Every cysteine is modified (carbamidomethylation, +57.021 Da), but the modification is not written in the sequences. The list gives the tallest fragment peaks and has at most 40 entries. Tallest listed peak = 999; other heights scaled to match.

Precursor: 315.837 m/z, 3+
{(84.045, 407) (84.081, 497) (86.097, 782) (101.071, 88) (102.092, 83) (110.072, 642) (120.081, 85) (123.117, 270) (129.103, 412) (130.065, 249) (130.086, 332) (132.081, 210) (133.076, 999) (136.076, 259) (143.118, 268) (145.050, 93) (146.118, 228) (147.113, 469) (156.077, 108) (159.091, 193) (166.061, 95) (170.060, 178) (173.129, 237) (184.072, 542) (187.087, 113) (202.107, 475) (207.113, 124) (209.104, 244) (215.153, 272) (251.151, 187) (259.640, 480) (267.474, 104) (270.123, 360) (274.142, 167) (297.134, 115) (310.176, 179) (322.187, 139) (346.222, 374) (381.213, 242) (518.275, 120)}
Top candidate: QWLHAYK (0.99)
Modified residues: none
Elemental formula: C46H64N12O10
Calculated monoisotopic mass: 944.4868 Da
Share of listed intensity explained: 48%
Backbone bonds with an ion: 4 of 6
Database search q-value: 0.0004
Protein: Protein disulfide-isomerase 1 (pdi-1, Q17967)
Measured neutral mass: 944.489 Da
Peak annotations: 84.045: immonium Q-NH3 | 84.081: immonium K-NH3 | 86.097: immonium L/I | 101.071: a1 | 110.072: immonium H | 129.103: y1-H2O | 130.086: y1-NH3 | 136.076: immonium Y | 147.113: y1 | 159.091: immonium W | 259.640: y4 2+ | 274.142: b4-H2O 2+ | 297.134: b2-H2O | 310.176: y2 | 322.187: int(LHA) | 381.213: y3 | 518.275: y4

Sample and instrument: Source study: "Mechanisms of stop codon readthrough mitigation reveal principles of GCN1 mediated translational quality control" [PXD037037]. Species in the dataset: Caenorhabditis elegans and Homo sapiens. The proteins were cleaved with trypsin. Mass spectrometer: Q Exactive HF. Fragmentation method: HCD.